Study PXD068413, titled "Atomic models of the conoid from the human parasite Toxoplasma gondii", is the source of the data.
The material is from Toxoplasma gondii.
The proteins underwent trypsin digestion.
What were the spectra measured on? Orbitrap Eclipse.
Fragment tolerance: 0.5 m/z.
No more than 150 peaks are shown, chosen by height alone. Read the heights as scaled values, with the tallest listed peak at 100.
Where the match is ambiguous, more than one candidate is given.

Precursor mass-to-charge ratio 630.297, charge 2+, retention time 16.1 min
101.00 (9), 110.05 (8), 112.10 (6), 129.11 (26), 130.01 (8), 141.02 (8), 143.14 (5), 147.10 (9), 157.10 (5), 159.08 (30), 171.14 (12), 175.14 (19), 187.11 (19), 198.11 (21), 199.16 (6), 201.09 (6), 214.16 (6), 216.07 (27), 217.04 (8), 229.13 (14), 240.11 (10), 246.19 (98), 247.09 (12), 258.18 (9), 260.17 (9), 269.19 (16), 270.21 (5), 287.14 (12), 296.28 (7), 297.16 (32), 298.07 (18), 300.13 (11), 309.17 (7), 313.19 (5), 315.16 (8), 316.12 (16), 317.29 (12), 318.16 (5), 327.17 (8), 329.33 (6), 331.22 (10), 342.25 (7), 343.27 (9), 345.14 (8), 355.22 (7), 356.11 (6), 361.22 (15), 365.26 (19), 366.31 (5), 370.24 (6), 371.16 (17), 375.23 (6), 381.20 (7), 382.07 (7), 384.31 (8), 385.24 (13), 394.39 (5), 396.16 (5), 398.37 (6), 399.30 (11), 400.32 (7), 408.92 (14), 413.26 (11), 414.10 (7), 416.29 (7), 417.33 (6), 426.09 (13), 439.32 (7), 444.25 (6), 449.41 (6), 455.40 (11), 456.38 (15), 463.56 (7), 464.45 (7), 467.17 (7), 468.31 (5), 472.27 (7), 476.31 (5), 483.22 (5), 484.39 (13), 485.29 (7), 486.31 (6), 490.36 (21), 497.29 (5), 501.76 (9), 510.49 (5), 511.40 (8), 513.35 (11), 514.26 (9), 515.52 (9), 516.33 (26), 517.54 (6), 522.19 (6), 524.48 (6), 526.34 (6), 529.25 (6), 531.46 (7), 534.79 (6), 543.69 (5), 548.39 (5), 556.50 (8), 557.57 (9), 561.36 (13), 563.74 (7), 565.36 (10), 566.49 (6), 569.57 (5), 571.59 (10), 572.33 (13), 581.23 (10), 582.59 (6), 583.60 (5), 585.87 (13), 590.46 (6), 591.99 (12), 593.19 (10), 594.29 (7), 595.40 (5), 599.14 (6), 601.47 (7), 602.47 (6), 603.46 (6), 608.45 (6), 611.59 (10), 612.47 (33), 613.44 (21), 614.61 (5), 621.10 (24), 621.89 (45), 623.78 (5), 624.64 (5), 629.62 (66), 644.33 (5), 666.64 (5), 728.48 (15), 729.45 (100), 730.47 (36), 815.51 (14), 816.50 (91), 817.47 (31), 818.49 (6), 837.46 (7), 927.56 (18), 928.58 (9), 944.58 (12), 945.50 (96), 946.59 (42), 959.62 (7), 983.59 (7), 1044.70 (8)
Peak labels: y1 +R (175.14), y2 +A (246.19), y3 +N[Deamidated] (361.22), y4 +E (490.36), y5 +A (561.36), y7 +PA (729.45), y7++ (365.26), y8 +S (816.50), y8++ (408.92), y9 +E (945.50), b2 +GA (129.11), b3 +S (216.07), b4 +V (315.16), b5 +E (444.25), y3-H2O (343.27), y4-H2O (472.27), b3-H2O (198.11), b4-H2O (297.16), b6-H2O (513.35), a4 (287.14), a5 (416.29), y7 13C (730.47), y8 13C (817.47), y9 13C (946.59)
Likeliest peptide: GASVESPAAEN[Deamidated]AR 0.99
Modified residues: deamidation on N11
Elemental formula: C50H82N16O22
Explained intensity: 38%
Backbone bonds with an ion: 10 of 12
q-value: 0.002
Protein match: Transmembrane protein (TGME49_313070, S8GC70)
Protein positions: 197-209
Species: Toxoplasma gondii
Neutral mass: 1258.579 Da
Order taken from the database: G1-A2, P7-A8